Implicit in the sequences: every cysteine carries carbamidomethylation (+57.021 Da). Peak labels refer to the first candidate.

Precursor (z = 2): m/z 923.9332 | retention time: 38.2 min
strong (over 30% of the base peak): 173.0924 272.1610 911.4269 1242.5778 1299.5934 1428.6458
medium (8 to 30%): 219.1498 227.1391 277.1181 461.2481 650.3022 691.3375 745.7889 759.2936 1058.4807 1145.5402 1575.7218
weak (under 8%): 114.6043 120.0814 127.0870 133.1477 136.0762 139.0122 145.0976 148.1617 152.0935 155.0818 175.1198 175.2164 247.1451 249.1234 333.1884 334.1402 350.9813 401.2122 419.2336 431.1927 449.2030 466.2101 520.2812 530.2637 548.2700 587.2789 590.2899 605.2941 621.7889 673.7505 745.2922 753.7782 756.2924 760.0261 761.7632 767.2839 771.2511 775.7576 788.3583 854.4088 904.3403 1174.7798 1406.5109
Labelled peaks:
y1: 175.12
y3: 333.19
y4: 461.25
y5: 590.29
y6: 691.34
y7: 854.41
y8: 911.43
y9: 1058.48
y10: 1145.54
y11: 1242.58
y11(2+): 621.79
y12: 1299.59
y12(2+): 650.30
y13: 1428.65
y14: 1575.72
y14(2+): 788.36
b2: 173.09
b3: 272.16
b4: 419.23
b5: 548.27
b6: 605.29
b2-H2O: 155.08
b4-H2O: 401.21
b5-H2O: 530.26
b6-H2O: 587.28
a2: 145.10
a5: 520.28
int VF-CO: 219.15
int VF: 247.15
int FE-CO: 249.12
int FE: 277.12
int FEG: 334.14
int FEGP: 431.19
imm. F: 120.08
imm. Y: 136.08
ID: TAVFEGPSFGYTEQSAR
Match confidence: confident
Lower-ranked matches: none
Modifications: none | Elemental formula: C82H119N21O28 | Monoisotopic mass: 1845.8533 Da | Intensity explained: 82% | Bonds covered: 14 of 16 | Protein: Dystrobrevin alpha (DTNA, Q9Y4J8) | Residues: 179-195 | Protein's organism: Homo sapiens | Measured neutral mass: 1845.852 Da | Order not fixed by the main ion series: T1-A2, S15-A16

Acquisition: Organism: Homo sapiens. The method of fragmentation was HCD.